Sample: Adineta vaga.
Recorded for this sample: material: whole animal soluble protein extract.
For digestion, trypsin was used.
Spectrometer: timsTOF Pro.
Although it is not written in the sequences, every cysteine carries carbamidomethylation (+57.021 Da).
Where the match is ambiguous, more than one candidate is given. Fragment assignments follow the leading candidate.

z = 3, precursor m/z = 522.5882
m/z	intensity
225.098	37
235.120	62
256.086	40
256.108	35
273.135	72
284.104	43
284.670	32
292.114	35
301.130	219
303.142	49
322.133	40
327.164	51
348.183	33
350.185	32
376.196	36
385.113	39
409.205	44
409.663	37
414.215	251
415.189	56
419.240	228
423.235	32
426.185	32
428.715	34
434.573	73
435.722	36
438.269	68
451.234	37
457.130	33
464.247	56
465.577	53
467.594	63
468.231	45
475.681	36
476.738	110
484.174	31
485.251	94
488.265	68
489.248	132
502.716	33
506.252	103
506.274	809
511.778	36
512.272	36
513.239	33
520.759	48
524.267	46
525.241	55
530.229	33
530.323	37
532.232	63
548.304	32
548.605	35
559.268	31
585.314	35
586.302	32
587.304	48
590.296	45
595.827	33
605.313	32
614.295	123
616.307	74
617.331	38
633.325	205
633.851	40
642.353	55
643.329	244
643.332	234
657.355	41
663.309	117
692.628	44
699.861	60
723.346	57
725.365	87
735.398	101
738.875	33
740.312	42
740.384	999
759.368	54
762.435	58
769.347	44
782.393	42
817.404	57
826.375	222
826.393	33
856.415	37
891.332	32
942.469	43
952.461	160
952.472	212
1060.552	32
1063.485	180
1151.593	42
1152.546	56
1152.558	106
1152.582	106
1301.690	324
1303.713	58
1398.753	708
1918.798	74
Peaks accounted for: 419.240 -> y3 +PFR; 506.274 -> y4 +S; 643.332 -> y5 +H; 740.384 -> y6 +P; 952.461 -> y8 +PD; 476.738 -> y8²⁺; 1152.546 -> y10 +AE; 633.325 -> y11²⁺ +L; 468.231 -> y12³⁺ +H; 301.130 -> b2 +YH; 414.215 -> b3 +L; 485.251 -> b4 +A; 614.295 -> b5 +E; 826.375 -> b7 +PD; 488.265 -> y4-H2O; 489.248 -> y4-NH3; 273.135 -> a2; 586.302 -> a5; 225.098 -> internal-HS; 235.120 -> internal-PH; 451.234 -> internal-HLAE
Proposed peptide: YHLAEPDPHSPFR
Match probability: 0.99
Modified residues: none | Elemental formula: C72H100N20O20 | Calculated monoisotopic mass: 1564.7423 Da | Bond coverage: 9 of 12 | Stretches of unproven order: P6-D7, P11-R13